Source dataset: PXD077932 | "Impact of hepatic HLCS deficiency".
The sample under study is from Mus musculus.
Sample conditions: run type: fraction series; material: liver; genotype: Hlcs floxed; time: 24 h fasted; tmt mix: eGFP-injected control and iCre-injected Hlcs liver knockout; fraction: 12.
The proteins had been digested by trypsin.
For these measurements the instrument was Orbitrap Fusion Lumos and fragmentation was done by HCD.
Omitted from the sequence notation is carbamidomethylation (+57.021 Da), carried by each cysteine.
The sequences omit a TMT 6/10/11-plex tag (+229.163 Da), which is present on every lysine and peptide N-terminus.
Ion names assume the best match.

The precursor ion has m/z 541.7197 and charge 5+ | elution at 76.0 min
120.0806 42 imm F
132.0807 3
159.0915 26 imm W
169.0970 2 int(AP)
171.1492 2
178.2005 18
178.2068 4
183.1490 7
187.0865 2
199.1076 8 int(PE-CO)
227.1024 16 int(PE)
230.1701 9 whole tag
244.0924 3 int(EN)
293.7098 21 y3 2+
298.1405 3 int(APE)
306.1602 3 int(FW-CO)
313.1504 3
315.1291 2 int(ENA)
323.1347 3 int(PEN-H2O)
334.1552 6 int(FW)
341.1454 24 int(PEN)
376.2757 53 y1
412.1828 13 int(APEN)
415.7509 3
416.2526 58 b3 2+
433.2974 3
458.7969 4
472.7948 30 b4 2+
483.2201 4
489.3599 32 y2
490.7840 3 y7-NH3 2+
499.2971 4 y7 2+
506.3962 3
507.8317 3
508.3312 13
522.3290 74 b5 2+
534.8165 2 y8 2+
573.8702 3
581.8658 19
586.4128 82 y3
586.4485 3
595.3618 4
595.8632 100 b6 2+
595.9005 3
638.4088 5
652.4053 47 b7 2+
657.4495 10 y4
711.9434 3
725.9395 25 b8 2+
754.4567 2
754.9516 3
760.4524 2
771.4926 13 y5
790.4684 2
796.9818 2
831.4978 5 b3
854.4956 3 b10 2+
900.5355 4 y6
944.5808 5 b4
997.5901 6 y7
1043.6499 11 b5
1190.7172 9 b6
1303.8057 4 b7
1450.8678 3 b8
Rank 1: KEDLVFIFWAPENAPLK (0.99)
Modified residues: only the fixed ones
Mass error: +0.5 ppm
Intensity explained: 86%
Bond coverage: 14 of 16
Taxon: Mus musculus
Observed mass: 2703.562 Da